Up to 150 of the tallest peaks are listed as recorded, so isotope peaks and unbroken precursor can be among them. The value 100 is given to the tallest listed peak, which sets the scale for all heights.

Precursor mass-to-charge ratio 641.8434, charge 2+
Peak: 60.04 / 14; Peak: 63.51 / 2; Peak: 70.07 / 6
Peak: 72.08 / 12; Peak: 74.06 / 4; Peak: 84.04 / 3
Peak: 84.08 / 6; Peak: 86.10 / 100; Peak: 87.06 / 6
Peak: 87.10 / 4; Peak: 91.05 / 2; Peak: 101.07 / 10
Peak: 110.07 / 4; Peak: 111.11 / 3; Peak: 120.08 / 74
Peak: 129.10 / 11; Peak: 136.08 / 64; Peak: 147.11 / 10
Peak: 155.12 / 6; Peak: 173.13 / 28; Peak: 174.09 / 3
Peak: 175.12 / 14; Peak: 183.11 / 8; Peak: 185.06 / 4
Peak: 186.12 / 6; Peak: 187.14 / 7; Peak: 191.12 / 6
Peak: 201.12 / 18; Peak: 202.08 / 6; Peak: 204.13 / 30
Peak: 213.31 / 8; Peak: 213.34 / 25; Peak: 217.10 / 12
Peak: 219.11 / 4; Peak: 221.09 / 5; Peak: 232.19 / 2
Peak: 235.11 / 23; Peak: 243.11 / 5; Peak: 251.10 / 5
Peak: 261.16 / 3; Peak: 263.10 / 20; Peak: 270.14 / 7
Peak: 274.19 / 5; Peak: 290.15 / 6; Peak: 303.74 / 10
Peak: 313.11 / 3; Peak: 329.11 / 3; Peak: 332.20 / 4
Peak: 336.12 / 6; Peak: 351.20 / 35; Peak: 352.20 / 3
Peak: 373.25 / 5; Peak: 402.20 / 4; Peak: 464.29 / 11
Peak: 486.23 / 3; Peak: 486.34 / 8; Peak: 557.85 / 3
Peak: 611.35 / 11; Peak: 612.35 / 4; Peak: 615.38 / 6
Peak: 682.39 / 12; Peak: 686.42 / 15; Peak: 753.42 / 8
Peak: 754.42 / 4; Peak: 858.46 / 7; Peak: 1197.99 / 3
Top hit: LSSNQAAFIFGK (confident)
Mods: none | Monoisotopic mass: 1281.6717 Da | Intensity explained: 59% | Bonds covered: 9 of 11 | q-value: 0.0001 | Protein match: Beta sliding clamp (dnaN, A0A3F3HG34) | Location: 224-235 | Taxon: Fructobacillus tropaeoli | Observed mass: 1281.672 Da
Peak identities: Imm-S = 60.04 | Imm-Q-NH3 = 84.04 | Imm-K-NH3 = 84.08 | Imm-L/I = 86.10 | Imm-N = 87.06 | Imm-L/I isotope = 87.10 | Imm-Q = 101.07 | Imm-F = 120.08 | y1-H2O = 129.10 | y1 = 147.11 | a2 = 173.13 | SN-CO internal = 174.09 | b2-H2O = 183.11 | y2-H2O = 186.12 | b2 = 201.12 | SN internal = 202.08 | y2 = 204.13 | NQ internal = 243.11 | FI internal = 261.16 | b3-H2O = 270.14 | AAF internal = 290.15 | AFI internal = 332.20 | y3 = 351.20 | y3 isotope = 352.20 | b4 = 402.20 | y4 = 464.29 | y5 = 611.35 | y5 isotope = 612.35 | y6 = 682.39 | y7 = 753.42 | y7 isotope = 754.42
Likely interfering peptide: FDYGDAELVVR/2 at m/z 642.32, with y1 = 175.12 | b2 = 263.10 | y2 = 274.19 | y3 = 373.25 | y4 = 486.34 | y5 = 615.38 | y6 = 686.42

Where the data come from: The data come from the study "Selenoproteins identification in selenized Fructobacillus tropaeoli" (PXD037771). The origin of the sample is Fructobacillus tropaeoli. Experimental condition: strain: CRL 2034; material: cell-free extract; medium: MRSf; time: 24 h growth; extract: size-exclusion chromatography selenium peak fraction, trypsin digest. Digestion protease: trypsin. MS/MS on Q Exactive HF, fragmentation by HCD.